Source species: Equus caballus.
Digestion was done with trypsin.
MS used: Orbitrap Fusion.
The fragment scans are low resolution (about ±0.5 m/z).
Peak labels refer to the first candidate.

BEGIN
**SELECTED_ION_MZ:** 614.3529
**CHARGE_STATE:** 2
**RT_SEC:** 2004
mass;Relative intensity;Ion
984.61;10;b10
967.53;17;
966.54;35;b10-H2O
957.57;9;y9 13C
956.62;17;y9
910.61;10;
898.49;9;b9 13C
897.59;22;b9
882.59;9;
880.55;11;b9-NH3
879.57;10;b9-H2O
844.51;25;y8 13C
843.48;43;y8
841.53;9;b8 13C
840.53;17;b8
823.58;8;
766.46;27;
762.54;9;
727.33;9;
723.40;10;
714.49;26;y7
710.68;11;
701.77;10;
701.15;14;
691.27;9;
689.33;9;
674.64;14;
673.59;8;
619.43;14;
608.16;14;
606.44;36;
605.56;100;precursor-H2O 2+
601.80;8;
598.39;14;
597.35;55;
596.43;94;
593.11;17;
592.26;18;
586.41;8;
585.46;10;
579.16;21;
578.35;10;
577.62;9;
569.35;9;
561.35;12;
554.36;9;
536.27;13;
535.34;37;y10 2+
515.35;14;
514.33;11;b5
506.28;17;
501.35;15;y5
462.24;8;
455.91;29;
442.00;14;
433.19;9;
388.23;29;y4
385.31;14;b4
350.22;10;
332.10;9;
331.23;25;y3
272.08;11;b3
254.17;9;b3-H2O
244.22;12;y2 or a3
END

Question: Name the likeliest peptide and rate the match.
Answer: ASLIENVLGSPK
P(correct): 99%